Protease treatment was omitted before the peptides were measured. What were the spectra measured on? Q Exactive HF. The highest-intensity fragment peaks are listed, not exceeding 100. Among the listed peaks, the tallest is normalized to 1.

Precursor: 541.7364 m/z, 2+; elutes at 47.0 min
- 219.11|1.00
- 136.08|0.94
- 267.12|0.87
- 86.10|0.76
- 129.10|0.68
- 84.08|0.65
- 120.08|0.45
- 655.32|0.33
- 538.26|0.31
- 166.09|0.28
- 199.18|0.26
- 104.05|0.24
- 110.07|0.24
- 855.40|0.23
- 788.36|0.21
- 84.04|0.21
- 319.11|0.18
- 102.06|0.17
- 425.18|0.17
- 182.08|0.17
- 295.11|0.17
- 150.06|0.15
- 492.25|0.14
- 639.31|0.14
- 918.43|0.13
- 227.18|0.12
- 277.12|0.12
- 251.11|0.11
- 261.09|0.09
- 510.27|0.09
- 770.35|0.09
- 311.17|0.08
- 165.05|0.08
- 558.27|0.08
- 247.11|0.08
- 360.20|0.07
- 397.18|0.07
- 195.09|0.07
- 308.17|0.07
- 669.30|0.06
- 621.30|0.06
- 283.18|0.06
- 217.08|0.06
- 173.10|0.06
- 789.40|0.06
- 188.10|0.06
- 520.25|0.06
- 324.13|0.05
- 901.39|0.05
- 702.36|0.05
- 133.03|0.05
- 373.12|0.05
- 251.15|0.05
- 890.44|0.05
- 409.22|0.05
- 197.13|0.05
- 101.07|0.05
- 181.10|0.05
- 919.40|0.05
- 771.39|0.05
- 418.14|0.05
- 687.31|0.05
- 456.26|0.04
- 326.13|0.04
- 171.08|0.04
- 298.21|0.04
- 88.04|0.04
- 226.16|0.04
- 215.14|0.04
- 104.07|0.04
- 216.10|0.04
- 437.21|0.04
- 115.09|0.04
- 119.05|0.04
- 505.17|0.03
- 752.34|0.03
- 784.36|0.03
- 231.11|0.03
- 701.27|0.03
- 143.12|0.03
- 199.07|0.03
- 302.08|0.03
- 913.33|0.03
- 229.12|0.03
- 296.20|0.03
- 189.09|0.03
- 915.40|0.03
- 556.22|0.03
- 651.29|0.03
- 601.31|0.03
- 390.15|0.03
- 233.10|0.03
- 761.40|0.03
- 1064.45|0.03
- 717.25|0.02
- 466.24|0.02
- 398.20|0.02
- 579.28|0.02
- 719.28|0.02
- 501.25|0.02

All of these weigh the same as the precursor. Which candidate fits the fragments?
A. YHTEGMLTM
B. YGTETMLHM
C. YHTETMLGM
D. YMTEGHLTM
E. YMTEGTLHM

D, that is, YMTEGHLTM. Matches (b and y ions) = 4 for A, 2 for B, 2 for C, 9 for D and 7 for E.

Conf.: secure
Peak annotations:
  136.08 immonium Y
  267.12 a2
  86.10 immonium L/I
  104.05 immonium M
  110.07 immonium H
  788.36 y7
  84.04 immonium E-H2O
  102.06 immonium E
  425.18 internal TEGH
  295.11 b2
  150.06 y1
  251.11 y2
  770.35 y7-H2O
  558.27 y5
  308.17 internal GHL
  669.30 y6-H2O
  324.13 internal EGH
  901.39 y8-H2O
  409.22 internal GHLT
  919.40 y8
  687.31 y6
  437.21 internal EGHL
  701.27 b6-H2O
  915.40 b8-H2O
  233.10 y2-H2O
  719.28 b6
  501.25 y4
Looks chimeric with: IIAEPGRYY, 2+, precursor 541.29. Ions: y1 182.08, b2 227.18, b3 298.21, y5 655.32, y6 784.36, y7 855.40